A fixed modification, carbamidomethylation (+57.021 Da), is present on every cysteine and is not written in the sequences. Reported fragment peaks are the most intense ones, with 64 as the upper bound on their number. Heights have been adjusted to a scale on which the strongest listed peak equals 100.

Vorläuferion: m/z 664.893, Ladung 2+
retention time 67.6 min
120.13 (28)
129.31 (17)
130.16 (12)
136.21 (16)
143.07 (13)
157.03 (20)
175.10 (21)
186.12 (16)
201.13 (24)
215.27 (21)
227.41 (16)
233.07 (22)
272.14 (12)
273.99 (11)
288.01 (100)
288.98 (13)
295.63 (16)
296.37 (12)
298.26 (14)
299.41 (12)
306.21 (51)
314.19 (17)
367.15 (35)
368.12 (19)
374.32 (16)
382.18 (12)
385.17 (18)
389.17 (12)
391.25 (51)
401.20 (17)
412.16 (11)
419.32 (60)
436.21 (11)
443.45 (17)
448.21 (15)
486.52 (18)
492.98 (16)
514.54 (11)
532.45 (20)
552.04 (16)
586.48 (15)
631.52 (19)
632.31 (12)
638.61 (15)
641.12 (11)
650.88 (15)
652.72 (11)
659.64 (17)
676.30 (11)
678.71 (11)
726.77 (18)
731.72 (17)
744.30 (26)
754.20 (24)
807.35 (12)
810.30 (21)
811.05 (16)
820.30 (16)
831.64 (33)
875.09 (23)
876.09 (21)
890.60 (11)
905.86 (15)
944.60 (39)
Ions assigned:
ion	m/z
y6+	631.52
y7+	744.30
y8+	831.64
y9+	944.60
b2+	201.13
b3+	314.19
b4+	385.17
b4-H2O+	367.15
Suggested sequence: EALALSLNTVAVK
Confidence: good, 90%
Alternative assignments: none in contention
Modifications: none | Calculated monoisotopic mass: 1327.7711 Da | Intensity explained: 16% | Bonds covered: 6 of 12 | Observed mass: 1327.771 Da | Order not shown by the fragments: E1-A2, N8-K13

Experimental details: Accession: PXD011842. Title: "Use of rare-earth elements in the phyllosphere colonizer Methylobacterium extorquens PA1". Sample from Methylorubrum extorquens PA1. Cells lysed in 8 M urea by sonication, reduced with TCEP, alkylated with iodoacetamide, trypsin-digested, C18-desalted; nanoLC on a 50 cm EASY-Spray C18 column, Orbitrap Fusion DDA top-speed with HCD and ion-trap MS2. Sample conditions: strain: PA1; material: bacterial cells. The proteins had been digested by trypsin. Run on Orbitrap Fusion, fragmented with HCD. Fragment m/z values are accurate only to about 0.5.